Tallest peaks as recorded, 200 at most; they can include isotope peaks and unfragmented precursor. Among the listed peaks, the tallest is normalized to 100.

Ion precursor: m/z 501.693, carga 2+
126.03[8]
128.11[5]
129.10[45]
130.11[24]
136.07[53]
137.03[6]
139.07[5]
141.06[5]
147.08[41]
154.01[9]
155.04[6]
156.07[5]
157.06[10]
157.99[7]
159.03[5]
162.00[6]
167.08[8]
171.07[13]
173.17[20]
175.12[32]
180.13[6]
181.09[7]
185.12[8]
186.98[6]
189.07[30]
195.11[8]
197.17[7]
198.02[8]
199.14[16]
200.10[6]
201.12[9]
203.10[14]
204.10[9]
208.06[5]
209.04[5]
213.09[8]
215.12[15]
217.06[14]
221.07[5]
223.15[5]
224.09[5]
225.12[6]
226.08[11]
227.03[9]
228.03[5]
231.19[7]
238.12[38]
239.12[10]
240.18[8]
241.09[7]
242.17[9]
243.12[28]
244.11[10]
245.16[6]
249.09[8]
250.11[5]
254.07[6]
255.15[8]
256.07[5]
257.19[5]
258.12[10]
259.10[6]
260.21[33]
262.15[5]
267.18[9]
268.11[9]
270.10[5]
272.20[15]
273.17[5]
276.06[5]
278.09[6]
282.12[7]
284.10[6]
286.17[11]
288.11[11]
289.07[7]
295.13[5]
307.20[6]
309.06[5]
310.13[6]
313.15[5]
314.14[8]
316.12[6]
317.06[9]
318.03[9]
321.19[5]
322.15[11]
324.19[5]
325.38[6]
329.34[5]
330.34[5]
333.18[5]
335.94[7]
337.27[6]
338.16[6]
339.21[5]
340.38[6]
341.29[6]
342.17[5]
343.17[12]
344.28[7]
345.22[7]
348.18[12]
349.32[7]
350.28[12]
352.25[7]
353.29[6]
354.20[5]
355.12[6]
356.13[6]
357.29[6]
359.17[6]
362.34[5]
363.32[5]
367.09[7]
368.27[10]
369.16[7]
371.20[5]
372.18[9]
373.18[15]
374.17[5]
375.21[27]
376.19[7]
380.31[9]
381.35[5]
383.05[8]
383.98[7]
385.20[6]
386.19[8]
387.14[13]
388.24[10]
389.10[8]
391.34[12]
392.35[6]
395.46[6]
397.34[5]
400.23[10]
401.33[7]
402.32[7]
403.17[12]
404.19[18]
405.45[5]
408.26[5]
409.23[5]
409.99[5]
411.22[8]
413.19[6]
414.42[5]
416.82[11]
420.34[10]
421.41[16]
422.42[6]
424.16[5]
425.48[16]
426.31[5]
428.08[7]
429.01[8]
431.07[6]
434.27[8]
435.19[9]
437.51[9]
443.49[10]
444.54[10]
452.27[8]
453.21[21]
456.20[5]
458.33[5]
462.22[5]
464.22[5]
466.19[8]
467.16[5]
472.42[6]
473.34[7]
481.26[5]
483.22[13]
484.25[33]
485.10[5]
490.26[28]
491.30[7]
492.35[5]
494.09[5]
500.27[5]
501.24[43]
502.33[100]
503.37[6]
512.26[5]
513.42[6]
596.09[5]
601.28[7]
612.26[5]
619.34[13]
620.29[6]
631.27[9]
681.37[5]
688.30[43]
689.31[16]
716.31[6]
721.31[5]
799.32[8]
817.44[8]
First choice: SES[+79.9663]EDSIR [80%]; else S[+79.9663]ESEDSIR [15%]
Too few site-determining ions to place the modification firmly.
Protein's organism: Mus musculus
Peak labels, taking the likeliest candidate:
175.12 → y1
189.07 → a2
217.06 → b2
288.11 → y2
356.13 → a3
375.21 → y3
376.19 → y3 iso1
490.26 → y4
491.30 → y4 iso1
619.34 → y5
620.29 → y5 iso1
688.30 → y6-H3PO4
689.31 → y6-H3PO4 iso1

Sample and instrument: The sample was obtained from Mus musculus. Analysis was carried out on Orbitrap Fusion Lumos. MS2 resolution: low (0.5 m/z tolerance).